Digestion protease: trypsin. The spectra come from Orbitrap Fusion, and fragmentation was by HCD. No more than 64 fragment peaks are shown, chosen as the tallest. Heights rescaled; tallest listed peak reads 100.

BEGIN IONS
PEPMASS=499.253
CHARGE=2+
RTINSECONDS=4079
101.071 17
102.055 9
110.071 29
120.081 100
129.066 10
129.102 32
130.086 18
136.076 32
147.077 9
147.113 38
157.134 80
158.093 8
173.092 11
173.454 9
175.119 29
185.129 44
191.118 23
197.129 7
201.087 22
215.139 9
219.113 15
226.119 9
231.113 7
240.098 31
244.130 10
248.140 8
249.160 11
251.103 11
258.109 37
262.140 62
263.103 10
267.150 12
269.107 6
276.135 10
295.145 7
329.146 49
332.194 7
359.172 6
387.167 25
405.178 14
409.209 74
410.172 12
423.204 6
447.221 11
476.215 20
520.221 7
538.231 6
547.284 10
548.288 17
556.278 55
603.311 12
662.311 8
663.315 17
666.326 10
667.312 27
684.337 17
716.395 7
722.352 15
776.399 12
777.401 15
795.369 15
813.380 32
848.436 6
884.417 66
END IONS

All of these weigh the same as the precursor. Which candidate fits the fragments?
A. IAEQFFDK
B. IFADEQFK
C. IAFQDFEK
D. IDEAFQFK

It's A: IAEQFFDK.

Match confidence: 0.99
Interpreted peaks: 101.071 = immonium Q, 102.055 = immonium E, 120.081 = immonium F, 129.102 = y1-H2O, 130.086 = y1-NH3, 147.113 = y1, 157.134 = a2, 173.092 = internal AE-CO, 185.129 = b2, 201.087 = internal AE, 240.098 = internal EQ-H2O, 244.130 = y2-H2O, 248.140 = internal QF-CO, 258.109 = internal EQ, 262.140 = y2, 263.103 = internal FD, 267.150 = internal FF-CO, 276.135 = internal QF, 295.145 = internal FF, 329.146 = internal AEQ, 387.167 = internal EQF-H2O, 405.178 = internal EQF, 409.209 = y3, 410.172 = internal FFD, 423.204 = internal QFF, 476.215 = internal AEQF, 538.231 = internal QFFD, 556.278 = y4, 666.326 = y5-H2O, 667.312 = y5-NH3, 684.337 = y5, 795.369 = y6-H2O, 813.380 = y6, 884.417 = y7